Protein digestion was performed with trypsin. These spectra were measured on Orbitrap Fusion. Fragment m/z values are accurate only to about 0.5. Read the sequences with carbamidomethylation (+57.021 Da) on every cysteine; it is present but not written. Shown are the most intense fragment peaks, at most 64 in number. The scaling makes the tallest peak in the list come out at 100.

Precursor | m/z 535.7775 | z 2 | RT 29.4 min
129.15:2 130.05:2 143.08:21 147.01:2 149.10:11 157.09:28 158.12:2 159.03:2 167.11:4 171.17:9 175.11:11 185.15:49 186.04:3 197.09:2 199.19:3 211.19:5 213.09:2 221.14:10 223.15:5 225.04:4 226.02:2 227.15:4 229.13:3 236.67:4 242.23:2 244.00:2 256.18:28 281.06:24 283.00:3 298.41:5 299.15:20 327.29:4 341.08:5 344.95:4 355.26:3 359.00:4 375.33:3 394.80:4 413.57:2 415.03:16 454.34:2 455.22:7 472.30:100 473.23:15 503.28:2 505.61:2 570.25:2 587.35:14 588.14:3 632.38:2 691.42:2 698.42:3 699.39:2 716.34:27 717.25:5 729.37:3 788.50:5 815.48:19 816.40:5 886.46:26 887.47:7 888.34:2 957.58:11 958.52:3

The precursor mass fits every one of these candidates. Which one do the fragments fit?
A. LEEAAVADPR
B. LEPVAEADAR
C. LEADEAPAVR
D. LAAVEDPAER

Answer: D
Matching b and y ions: 4 for A, 5 for B, 4 for C and 12 for D.

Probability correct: 0.99
Ions assigned: {"157.09": "y1-18 or a2", "167.11": "b2-18", "175.11": "y1", "185.15": "b2", "256.18": "b3", "327.29": "a4", "355.26": "b4", "375.33": "y3", "455.22": "y4-17", "472.30": "y4", "473.23": "y4 isotope", "587.35": "y5", "698.42": "y6-18", "716.34": "y6", "717.25": "y6 isotope", "815.48": "y7", "816.40": "y7 isotope", "886.46": "y8", "887.47": "y8 isotope", "957.58": "y9", "958.52": "y9 isotope"}